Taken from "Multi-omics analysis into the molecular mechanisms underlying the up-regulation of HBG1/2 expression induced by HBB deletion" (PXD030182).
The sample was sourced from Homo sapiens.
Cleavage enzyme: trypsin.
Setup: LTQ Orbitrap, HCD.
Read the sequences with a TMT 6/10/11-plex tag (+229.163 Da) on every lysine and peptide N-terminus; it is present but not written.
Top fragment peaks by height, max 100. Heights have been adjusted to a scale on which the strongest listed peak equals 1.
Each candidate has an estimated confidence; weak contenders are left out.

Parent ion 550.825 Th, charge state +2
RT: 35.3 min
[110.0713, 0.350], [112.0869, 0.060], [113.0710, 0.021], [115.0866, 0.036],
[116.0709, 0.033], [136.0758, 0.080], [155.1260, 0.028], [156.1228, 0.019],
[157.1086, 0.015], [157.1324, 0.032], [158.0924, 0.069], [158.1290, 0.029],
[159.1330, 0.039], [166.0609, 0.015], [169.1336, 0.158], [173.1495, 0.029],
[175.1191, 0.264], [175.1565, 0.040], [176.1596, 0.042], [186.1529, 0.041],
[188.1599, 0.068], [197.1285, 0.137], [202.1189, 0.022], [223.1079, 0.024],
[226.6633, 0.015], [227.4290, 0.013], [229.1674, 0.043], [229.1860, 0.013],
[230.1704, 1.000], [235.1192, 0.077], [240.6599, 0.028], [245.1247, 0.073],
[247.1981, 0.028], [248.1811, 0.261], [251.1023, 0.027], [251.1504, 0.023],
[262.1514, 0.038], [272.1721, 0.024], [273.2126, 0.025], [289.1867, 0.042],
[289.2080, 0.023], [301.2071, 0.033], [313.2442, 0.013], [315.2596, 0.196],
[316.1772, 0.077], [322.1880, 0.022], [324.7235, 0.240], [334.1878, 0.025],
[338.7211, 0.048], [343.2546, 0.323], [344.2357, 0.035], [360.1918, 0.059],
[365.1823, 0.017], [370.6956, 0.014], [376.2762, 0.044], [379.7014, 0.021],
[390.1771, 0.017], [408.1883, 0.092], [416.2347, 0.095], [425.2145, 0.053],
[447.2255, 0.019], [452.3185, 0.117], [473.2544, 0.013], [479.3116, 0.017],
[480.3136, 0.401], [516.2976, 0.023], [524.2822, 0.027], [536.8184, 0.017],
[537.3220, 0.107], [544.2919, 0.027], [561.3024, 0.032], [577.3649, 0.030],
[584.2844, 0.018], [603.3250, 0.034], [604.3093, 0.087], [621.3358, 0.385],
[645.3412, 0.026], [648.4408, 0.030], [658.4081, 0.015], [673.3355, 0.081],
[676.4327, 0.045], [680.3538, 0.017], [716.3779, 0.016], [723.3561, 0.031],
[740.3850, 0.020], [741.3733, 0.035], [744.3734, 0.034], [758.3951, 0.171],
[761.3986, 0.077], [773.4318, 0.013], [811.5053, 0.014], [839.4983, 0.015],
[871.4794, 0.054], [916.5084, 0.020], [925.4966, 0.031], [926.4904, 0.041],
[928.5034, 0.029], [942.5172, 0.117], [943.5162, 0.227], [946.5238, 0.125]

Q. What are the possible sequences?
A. LHPVYSR (99%)

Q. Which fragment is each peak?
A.
cleaved tag: 230.1704
b2: 480.3136
y5: 621.3358
imm H: 110.0713
b1: 343.2546
y1: 175.1191
a1: 315.2596
y6: 758.3951
internal PV-28: 169.1336
internal PV: 197.1285
a2: 452.3185
y3-17: 408.1883
y5-17: 604.3093
imm Y: 136.0758
internal HP: 235.1192
y2-17: 245.1247
y1-17: 158.0924
imm R-17: 112.0869
internal PVY: 360.1918
y3: 425.2145
b4(2+): 338.7211
b4: 676.4327
y2: 262.1514
y6-17: 741.3733
y5-18: 603.3250
b3: 577.3649
a4: 648.4408
internal YS: 251.1023
y4: 524.2822
internal HPV: 334.1878
internal YS-28: 223.1079
y6(2+): 379.7014
y6-18: 740.3850
internal PVYS: 447.2255
y1-18: 157.1086
b5: 839.4983
y6-18(2+): 370.6956
a5: 811.5053

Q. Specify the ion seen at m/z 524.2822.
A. The annotation at m/z 524.2822 is y4, which stands for the last 4 residues (VYSR), charge 1+.

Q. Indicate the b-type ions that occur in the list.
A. b1, b2, b3, b4 and b5.